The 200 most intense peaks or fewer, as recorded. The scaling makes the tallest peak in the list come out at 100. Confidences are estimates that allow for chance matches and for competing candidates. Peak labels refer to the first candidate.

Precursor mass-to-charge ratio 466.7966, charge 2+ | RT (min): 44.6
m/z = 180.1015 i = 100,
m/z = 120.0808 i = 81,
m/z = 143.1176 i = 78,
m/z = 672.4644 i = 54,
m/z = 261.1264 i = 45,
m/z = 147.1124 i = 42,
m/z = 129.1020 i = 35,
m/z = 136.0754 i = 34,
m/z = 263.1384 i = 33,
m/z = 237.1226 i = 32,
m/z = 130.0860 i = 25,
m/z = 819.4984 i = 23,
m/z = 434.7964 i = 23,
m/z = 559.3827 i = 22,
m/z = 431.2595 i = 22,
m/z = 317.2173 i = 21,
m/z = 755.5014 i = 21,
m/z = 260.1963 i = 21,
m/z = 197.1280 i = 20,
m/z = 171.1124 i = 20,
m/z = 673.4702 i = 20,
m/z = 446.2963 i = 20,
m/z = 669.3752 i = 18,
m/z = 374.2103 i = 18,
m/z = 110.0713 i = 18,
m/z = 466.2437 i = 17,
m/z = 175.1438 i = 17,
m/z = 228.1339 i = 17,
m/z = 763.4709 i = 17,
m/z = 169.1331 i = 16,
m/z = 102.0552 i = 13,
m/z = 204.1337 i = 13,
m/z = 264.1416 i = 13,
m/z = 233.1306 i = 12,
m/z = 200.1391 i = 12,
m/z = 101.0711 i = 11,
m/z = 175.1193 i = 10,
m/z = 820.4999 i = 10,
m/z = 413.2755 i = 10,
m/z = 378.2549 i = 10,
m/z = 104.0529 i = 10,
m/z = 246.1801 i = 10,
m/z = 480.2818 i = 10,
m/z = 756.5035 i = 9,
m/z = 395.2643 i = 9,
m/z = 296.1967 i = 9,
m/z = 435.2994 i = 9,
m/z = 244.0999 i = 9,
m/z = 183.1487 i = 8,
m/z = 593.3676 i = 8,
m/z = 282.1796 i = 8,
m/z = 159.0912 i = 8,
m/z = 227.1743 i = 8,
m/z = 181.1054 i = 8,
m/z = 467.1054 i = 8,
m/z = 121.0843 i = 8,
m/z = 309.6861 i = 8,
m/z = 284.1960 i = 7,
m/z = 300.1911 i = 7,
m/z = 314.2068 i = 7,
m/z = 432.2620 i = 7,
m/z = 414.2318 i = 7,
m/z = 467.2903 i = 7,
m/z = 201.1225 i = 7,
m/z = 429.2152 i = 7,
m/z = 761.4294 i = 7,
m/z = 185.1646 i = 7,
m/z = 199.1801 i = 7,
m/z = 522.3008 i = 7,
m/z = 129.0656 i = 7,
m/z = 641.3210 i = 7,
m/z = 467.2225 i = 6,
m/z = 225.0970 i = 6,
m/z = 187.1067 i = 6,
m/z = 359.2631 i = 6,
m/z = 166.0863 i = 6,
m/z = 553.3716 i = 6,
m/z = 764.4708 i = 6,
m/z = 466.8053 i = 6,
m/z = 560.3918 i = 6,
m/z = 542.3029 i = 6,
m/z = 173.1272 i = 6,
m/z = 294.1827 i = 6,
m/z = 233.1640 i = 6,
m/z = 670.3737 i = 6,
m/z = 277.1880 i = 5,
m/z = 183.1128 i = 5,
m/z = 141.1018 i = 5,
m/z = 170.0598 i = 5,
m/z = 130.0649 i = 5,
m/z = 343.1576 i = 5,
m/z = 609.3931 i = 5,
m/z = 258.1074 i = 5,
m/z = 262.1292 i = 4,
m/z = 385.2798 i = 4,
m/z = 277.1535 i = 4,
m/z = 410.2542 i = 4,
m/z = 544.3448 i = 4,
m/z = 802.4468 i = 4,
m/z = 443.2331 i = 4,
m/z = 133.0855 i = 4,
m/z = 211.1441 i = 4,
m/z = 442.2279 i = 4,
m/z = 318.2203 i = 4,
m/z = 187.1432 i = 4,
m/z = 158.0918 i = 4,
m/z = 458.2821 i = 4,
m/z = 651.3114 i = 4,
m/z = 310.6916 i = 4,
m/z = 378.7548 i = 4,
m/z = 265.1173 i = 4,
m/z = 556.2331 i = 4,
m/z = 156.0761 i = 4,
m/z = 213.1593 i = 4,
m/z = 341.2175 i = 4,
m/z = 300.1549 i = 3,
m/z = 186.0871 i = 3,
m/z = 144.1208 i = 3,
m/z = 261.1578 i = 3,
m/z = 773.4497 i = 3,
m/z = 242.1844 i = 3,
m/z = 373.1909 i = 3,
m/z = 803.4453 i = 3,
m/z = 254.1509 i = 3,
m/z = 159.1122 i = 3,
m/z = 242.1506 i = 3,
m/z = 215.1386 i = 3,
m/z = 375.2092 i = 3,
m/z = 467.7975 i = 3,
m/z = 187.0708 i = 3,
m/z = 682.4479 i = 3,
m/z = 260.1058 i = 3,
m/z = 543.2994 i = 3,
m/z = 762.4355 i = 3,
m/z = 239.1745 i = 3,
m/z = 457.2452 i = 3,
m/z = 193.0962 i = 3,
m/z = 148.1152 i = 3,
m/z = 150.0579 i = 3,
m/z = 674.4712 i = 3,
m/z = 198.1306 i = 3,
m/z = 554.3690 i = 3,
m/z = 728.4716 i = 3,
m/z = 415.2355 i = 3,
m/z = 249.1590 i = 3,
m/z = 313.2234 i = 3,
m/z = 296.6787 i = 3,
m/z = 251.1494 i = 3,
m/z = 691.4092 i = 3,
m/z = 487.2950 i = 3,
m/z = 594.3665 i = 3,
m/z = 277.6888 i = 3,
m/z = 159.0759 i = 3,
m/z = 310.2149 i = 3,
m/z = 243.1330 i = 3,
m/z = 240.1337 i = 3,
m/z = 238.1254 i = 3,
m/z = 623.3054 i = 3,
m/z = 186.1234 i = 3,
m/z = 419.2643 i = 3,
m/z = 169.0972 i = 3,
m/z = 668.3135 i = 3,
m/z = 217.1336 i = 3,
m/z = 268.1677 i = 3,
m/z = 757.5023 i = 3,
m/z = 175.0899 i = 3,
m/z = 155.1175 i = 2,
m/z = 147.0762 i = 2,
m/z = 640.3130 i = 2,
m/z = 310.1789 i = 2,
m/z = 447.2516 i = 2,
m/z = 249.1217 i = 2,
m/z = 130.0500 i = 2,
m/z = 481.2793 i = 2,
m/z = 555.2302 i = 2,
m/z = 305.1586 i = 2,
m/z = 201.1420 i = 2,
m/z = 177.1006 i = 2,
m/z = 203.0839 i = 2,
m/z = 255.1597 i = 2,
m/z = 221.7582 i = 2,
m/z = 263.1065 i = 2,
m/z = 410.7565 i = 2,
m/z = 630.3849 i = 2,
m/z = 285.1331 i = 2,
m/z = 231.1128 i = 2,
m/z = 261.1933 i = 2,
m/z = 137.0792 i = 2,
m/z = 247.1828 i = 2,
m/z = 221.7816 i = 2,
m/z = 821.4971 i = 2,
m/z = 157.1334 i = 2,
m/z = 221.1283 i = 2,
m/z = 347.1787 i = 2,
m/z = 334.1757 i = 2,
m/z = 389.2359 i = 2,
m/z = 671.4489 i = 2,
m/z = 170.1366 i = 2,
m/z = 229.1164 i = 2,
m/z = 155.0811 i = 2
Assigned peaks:
104.0529,M immonium
129.1020,y(1)-H2O
130.0860,y(1)-NH3
147.1124,y(1)
148.1152,y(1) 13C
197.1280,b(2)-CH4SO
198.1306,b(2)-CH4SO 13C
215.1386,y(4)-NH3²⁺
233.1306,a(2)
242.1844,y(2)-H2O
260.1963,y(2)
261.1264,b(2)
262.1292,b(2) 13C
282.1796,LSV-H2O internal
296.1967,ILS-H2O internal
300.1911,LSV internal
314.2068,ILS internal
359.2631,y(3)
374.2103,b(3)
378.2549,y(7)-CH4SO²⁺
378.7548,y(7)-CH4SO²⁺ 13C
410.2542,y(7)²⁺
410.7565,y(7)²⁺ 13C
413.2755,ILSV internal
434.7964,prec-CH4SO²⁺
435.2994,prec-CH4SO²⁺ 13C
446.2963,y(4)
458.2821,prec-NH3²⁺
487.2950,b(4)
559.3827,y(5)
609.3931,b(6)-CH4SO
672.4644,y(6)
673.4702,y(6) 13C
674.4712,y(6) 13C2
755.5014,y(7)-CH4SO
756.5035,y(7)-CH4SO 13C
757.5023,y(7)-CH4SO 13C2
819.4984,y(7)
820.4999,y(7) 13C
821.4971,y(7) 13C2
Rank 1: IM[Oxidation]ILSVLK - very strong
PTMs: oxidation on M2
Molecular formula: C43H81N9O11S
Error: +1.1 ppm
Explained intensity: 31%
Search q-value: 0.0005
Observed mass: 931.579 Da
Residues whose order the peaks leave open: none

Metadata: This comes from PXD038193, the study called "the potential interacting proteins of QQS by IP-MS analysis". The sample is from Arabidopsis thaliana. The sample: material: anthers; time: flower stage 12-15; genotype: wild type; extract: anti-FLAG immunoprecipitation. Digestion was done with trypsin. Tandem mass spectra were obtained on LTQ by means of HCD fragmentation.